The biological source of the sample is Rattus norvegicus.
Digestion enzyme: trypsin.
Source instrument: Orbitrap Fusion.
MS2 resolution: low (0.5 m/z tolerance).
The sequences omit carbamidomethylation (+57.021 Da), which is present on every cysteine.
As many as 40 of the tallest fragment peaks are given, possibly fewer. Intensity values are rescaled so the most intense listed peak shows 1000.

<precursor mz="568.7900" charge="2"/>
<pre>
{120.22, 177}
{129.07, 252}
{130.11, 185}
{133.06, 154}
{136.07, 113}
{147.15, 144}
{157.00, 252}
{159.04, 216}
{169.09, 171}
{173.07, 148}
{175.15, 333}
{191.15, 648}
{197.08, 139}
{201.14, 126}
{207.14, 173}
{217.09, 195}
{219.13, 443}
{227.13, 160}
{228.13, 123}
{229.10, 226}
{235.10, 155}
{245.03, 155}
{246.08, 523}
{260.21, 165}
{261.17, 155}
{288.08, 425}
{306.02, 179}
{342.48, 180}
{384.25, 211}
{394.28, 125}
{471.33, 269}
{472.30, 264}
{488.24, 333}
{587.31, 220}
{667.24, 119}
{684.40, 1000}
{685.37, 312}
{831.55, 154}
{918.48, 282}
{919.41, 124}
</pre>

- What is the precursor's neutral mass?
  With 1.00728 as the proton mass, (m/z − 1.00728) × 2 = 1135.565 Da.

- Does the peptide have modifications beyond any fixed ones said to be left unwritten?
  Nope.

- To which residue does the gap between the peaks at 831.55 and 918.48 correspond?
  The distance between the peaks is 86.93, which fits the residue mass of serine (S), 87.03.

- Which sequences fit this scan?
  AFSFPVSPER [high]

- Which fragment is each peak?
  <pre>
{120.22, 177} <imm(F)>
{129.07, 252} <unassigned>
{130.11, 185} <unassigned>
{133.06, 154} <unassigned>
{136.07, 113} <unassigned>
{147.15, 144} <unassigned>
{157.00, 252} <unassigned>
{159.04, 216} <unassigned>
{169.09, 171} <unassigned>
{173.07, 148} <unassigned>
{175.15, 333} <y1>
{191.15, 648} <a2>
{197.08, 139} <unassigned>
{201.14, 126} <b2-18>
{207.14, 173} <unassigned>
{217.09, 195} <unassigned>
{219.13, 443} <b2>
{227.13, 160} <unassigned>
{228.13, 123} <unassigned>
{229.10, 226} <unassigned>
{235.10, 155} <unassigned>
{245.03, 155} <unassigned>
{246.08, 523} <unassigned>
{260.21, 165} <unassigned>
{261.17, 155} <unassigned>
{288.08, 425} <b3-18>
{306.02, 179} <b3>
{342.48, 180} <unassigned>
{384.25, 211} <y3-17>
{394.28, 125} <unassigned>
{471.33, 269} <unassigned>
{472.30, 264} <unassigned>
{488.24, 333} <y4>
{587.31, 220} <y5>
{667.24, 119} <unassigned>
{684.40, 1000} <y6>
{685.37, 312} <y6 isotope>
{831.55, 154} <y7>
{918.48, 282} <y8>
{919.41, 124} <y8 isotope>
</pre>